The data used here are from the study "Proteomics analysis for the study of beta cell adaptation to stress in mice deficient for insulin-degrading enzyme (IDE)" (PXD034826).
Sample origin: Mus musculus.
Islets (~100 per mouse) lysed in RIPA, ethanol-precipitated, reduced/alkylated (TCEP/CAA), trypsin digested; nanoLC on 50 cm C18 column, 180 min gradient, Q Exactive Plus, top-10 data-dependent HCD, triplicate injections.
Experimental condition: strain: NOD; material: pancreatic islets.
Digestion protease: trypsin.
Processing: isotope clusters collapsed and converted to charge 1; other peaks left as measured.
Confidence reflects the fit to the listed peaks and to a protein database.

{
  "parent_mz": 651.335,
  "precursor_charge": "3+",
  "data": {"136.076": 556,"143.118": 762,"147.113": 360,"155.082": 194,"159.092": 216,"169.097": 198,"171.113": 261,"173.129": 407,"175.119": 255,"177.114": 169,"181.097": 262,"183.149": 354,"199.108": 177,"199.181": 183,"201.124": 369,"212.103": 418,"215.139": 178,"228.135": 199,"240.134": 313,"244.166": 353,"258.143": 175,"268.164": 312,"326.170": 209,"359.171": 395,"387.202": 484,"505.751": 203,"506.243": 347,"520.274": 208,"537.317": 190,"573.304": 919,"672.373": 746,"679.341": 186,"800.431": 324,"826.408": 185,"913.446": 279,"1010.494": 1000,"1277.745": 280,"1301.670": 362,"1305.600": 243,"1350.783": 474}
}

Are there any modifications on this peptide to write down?
Yes, it has carbamidomethylation on the N-terminus.

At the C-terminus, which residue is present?
Lysine (K).

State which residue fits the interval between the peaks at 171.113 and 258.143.
Gap of 87.030 observed, consistent with residue mass 87.032 for serine (S).

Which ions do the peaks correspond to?
147.113 (y1+ +K), 244.166 (y2+ +P), 679.341 (y6+), 826.408 (y7+ +F), 913.446 (y8+ +S), 1010.494 (y9+ +P), 505.751 (y9++), 171.113 (b1+ +[+57.0215]-I), 258.143 (b2+ +S), 573.304 (b5+ +FPA), 672.373 (b6+ +V), 800.431 (b7+ +Q), 240.134 (b2-H2O+), 387.202 (b3-H2O+), 143.118 (a1+), 169.097 (PA internal), 228.135 (VQ internal), 268.164 (PAV internal)

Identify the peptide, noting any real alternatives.
[+57.0215]-ISFPAVQAAPSFSNSFPK
ID confidence: 0.90
Other possibilities: none in contention

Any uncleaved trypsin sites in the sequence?
None present.

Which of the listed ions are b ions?
b1, b2, b5, b6 and b7.

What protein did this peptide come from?
Tryptophan--tRNA ligase, cytoplasmic (Wars1, P32921), residues 282 to 299.